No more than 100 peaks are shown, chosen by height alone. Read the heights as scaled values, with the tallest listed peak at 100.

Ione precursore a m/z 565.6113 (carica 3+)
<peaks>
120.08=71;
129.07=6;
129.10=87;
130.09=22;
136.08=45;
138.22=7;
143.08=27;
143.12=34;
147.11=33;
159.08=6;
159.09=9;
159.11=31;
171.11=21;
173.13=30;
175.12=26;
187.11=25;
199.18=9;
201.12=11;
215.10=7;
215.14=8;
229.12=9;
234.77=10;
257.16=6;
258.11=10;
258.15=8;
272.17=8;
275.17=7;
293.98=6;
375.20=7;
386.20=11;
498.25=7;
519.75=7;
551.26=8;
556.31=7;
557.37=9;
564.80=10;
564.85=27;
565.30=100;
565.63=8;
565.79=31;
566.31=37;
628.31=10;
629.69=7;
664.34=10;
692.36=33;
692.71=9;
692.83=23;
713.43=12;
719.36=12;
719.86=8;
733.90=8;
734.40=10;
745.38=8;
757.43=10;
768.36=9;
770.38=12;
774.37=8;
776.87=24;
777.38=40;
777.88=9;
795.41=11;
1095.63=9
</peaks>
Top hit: AADLRQDFNLM(ox)EQK [99%]
Modifications: oxidation on M11; Molecular formula: C71H115N21O25S; Mass error: +1.6 ppm; Explained intensity: 37%; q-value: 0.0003; Precursor neutral mass: 1693.812 Da; Stretches of unproven order: L4-D7, F8-N9, M11-E12
Peak identities: 147.11 [y1 +K] | 275.17 [y2 +Q] | 551.26 [y4 +M(ox)E] | 664.34 [y5 +L] | 719.36 [y11++] | 776.87 [y12++ +D] | 143.08 [b2 +AA] | 258.11 [b3 +D] | 770.38 [b7] | 129.10 [y1-H2O] | 130.09 [y1-NH3] | 257.16 [y2-H2O] | 258.15 [y2-NH3] | 386.20 [y3-H2O] | 768.36 [y12-NH3++] | 120.08 [immonium F] | 719.86 [y11++ iso1] | 777.38 [y12++ iso1] | 777.88 [y12++ iso2]

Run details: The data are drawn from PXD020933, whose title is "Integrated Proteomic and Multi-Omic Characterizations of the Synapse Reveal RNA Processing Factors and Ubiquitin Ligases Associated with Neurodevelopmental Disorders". Organisms in this study: Homo sapiens and Mus musculus. Conditions of this sample: material: fetal cortex; time: third trimester; extract: postsynaptic density fraction. The protease used was trypsin. The mass spectrometer used was Q Exactive, with HCD as the fragmentation method.